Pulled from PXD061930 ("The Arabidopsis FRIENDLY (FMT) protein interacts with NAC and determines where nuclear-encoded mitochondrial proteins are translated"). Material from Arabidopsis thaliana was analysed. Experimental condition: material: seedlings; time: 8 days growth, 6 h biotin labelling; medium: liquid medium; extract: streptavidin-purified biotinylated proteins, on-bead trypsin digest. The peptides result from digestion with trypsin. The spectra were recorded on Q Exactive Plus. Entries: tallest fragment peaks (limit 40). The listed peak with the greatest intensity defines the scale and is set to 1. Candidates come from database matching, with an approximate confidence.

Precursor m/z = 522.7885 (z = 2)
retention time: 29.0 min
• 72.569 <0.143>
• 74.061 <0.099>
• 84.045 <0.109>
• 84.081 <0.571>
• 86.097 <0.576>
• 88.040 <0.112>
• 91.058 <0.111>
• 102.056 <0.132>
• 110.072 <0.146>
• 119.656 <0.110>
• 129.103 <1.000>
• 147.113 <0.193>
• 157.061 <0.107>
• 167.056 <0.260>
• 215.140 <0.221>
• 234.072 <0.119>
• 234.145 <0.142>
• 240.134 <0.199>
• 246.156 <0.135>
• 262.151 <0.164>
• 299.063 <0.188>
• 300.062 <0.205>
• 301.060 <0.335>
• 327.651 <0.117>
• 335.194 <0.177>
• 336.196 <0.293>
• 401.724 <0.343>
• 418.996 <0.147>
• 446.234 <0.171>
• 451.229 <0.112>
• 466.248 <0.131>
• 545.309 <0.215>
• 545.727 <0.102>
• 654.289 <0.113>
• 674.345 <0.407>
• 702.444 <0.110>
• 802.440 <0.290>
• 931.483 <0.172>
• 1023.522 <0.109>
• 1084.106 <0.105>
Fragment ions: 246.156 (y2 +AR); 446.234 (y4 +AE); 545.309 (y5 +V); 674.345 (y6 +E); 802.440 (y7 +K); 401.724 (y7(2+)); 931.483 (y8 +E); 466.248 (y8(2+)); 215.140 (a2); 84.045 (immonium E-18); 84.081 (immonium K-17); 86.097 (immonium L/I); 102.056 (immonium E)
Sequence: IEKEVAEAR [very high]
Chemical formula: C44H77N13O16
Monoisotopic mass: 1043.5611 Da
Error: +1.3 ppm
Intensity explained: 41%
Cleavages seen: 6 of 8
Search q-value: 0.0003
Residues the ladder does not order: A6-E7, A8-R9